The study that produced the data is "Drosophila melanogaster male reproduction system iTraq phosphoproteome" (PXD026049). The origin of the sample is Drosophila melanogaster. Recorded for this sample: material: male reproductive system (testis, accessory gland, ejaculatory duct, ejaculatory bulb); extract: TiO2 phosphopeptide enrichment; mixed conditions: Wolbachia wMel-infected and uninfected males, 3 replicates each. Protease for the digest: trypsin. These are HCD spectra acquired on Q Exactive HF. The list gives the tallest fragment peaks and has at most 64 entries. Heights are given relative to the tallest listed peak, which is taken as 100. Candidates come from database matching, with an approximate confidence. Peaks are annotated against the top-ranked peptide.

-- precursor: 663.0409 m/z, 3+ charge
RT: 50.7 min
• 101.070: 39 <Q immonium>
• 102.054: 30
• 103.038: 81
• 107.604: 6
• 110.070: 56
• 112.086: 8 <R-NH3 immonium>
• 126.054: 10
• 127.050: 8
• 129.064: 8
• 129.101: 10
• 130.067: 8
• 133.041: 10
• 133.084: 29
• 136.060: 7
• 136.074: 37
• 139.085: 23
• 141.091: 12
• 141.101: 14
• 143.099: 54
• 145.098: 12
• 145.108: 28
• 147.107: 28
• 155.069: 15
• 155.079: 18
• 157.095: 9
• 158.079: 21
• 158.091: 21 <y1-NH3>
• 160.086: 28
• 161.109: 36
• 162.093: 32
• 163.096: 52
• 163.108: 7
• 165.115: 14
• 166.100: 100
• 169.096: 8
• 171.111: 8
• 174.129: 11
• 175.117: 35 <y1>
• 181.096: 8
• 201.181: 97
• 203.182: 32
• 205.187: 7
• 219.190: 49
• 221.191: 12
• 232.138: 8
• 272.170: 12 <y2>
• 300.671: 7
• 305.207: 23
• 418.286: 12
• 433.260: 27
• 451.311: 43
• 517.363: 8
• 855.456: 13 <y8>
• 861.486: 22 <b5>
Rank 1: (+304.21)-QVTLDVATPTNLGTPR
Match confidence: probable
PTMs: an iTRAQ 8-plex tag on the N-terminus
Formula: C79[13C]7H147N24[15N]O28
Calculated monoisotopic mass: 1986.1053 Da
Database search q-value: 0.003
Protein's organism: Drosophila melanogaster
Neutral mass: 1986.101 Da
Stretches of unproven order: Q1-D5, V6-T8, P9-T14